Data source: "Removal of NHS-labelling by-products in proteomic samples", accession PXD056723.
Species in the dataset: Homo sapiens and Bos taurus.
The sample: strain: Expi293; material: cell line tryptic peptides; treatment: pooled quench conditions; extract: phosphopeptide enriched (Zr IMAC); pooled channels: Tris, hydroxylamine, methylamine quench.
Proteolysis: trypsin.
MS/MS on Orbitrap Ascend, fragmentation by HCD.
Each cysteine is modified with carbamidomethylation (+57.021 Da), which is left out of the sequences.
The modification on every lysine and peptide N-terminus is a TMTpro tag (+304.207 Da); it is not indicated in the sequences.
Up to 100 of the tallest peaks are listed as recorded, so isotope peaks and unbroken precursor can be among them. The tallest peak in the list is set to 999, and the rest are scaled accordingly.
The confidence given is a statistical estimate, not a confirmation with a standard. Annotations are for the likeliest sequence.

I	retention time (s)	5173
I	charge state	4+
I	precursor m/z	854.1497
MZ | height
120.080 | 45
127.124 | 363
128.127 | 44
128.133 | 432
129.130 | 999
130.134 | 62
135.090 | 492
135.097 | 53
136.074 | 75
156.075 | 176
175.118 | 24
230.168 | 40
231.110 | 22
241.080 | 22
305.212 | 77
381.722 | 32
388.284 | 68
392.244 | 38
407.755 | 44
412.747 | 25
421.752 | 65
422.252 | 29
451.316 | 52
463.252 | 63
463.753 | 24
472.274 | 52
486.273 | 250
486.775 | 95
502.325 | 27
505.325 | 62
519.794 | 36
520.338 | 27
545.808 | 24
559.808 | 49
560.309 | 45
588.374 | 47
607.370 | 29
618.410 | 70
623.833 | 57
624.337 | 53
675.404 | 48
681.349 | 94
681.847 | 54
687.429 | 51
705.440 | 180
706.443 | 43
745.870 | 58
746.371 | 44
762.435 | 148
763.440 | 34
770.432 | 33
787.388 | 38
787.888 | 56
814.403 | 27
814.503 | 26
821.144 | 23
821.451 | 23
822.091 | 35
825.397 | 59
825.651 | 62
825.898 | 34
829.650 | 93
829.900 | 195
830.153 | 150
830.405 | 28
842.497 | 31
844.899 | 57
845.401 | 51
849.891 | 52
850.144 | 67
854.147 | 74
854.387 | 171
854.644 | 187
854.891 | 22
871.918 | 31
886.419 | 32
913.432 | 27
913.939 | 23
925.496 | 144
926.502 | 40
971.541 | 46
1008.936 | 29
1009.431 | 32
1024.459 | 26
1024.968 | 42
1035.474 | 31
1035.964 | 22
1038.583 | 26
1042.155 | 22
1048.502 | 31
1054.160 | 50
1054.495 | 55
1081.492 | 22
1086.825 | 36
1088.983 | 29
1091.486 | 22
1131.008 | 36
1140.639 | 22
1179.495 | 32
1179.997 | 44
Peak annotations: 156.075 is y1 | 588.374 is y2 | 675.404 is y3 | 762.435 is y4 | 381.722 is y4++ | 925.496 is y5 | 463.252 is y5++ | 1038.583 is y6 | 519.794 is y6++ | 814.403 is y11++ | 871.918 is y12++ | 392.244 is b1 | 505.325 is b2 | 618.410 is b3 | 705.440 is b4 | 842.497 is b5 | 421.752 is b5++ | 971.541 is b6 | 486.273 is b6++ | 559.808 is b7++ | 623.833 is b8++ | 681.349 is b9++ | 745.870 is b10++ | 1008.936 is b14++ | 1086.825 is b22+++ | 913.432 is y13-H3PO4++ | 1035.474 is y15-H3PO4++ | 687.429 is b4-H2O | 412.747 is b5-H2O++ | 787.388 is b11-H3PO4++ | 844.899 is b12-H3PO4++ | 1024.459 is b15-H3PO4++ | 1088.983 is b16-H3PO4++ | 1179.495 is b17-H2O++ | 814.503 is a5 | 829.650 is precursor-H3PO4++++ | 849.891 is precursor-NH3++++ | 854.147 is precursor++++ | 502.325 is internal SK-H2O | 520.338 is internal SK | 607.370 is internal SSK | 770.432 is internal YSSK | 120.080 is immonium F | 136.074 is immonium Y | 305.212 is intact tag | 127.124 is reporter | 128.127 is reporter | 128.133 is reporter | 129.130 is reporter | 130.134 is reporter | 422.252 is b5++ isotope | 463.753 is y5++ isotope | 486.775 is b6++ isotope | 560.309 is b7++ isotope | 624.337 is b8++ isotope | 681.847 is b9++ isotope | 706.443 is b4 isotope | 746.371 is b10++ isotope | 763.440 is y4 isotope | 787.888 is b11-H3PO4++ isotope | 829.900 is precursor-H3PO4++++ isotope | 830.153 is precursor-H3PO4++++ 2nd isotope | 830.405 is precursor-H3PO4++++ 3rd isotope | 845.401 is b12-H3PO4++ isotope | 850.144 is precursor-NH3++++ isotope | 913.939 is y13-H3PO4++ isotope | 926.502 is y5 isotope | 1009.431 is b14++ isotope | 1024.968 is b15-H3PO4++ isotope | 1179.997 is b17-H2O++ isotope
Candidate peptides:
- SLLSHEFQDET(+79.97)DTEEETLYSSKH	high
Modified residues: phosphorylation on T11; Molecular formula: C132[13C]14H224N31[15N]4O56P; Calculated mass: 3412.5845 Da; Mass error: -4.3 ppm; Explained intensity: 76%; Bonds covered: 19 of 22; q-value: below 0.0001; Neutral mass: 3412.570 Da